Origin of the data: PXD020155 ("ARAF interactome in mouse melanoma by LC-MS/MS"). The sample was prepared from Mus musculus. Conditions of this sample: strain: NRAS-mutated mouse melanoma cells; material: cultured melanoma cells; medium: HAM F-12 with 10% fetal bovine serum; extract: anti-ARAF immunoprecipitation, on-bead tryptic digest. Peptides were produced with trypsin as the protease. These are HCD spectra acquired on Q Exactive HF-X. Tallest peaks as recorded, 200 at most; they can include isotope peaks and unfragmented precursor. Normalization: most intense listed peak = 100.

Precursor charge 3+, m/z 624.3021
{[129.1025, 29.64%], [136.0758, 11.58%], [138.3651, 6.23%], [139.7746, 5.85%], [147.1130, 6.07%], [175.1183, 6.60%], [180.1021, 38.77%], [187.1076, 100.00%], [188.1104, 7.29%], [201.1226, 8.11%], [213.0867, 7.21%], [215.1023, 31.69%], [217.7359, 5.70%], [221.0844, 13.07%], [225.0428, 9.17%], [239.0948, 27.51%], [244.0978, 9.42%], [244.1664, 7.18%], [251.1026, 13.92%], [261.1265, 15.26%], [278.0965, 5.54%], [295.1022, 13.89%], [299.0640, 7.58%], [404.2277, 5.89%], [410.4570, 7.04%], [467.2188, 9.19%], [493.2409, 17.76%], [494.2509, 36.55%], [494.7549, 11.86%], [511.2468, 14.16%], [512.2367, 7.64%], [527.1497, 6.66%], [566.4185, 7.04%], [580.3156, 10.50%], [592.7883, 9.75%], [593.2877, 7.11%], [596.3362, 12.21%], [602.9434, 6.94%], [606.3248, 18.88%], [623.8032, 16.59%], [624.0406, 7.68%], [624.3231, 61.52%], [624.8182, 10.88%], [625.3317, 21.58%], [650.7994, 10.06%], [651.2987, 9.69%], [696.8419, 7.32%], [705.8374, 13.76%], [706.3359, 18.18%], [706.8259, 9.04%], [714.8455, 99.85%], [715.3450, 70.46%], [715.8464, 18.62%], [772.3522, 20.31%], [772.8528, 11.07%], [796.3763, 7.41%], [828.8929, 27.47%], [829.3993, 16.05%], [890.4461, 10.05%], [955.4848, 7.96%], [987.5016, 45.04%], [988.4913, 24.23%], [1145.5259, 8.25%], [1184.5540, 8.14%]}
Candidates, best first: {"DVLDPFNDEEKERHK": 0.90}
Modified residues: none
Elemental formula: C80H123N23O29
Protein match: Ubinuclein-1 (Ubn1, Q4G0F8)
Position in protein: 86-100
Protein's organism: Mus musculus
Residues the ladder does not order: D1-V2, P5-F6, N7-D8, E9-H14
Fragment assignments: 129.1025 -> y1-18, 147.1130 -> y1, 187.1076 -> a2, 188.1104 -> a2 iso1, 215.1023 -> b2, 592.7883 -> y9^2, 593.2877 -> y9^2 iso1, 705.8374 -> y11-18^2, 706.3359 -> y11-17^2, 714.8455 -> y11^2, 715.3450 -> y11^2 iso1, 715.8464 -> y11^2 iso2, 772.3522 -> y12^2, 772.8528 -> y12^2 iso1, 828.8929 -> y13^2, 829.3993 -> y13^2 iso1, 955.4848 -> y7, 1184.5540 -> y9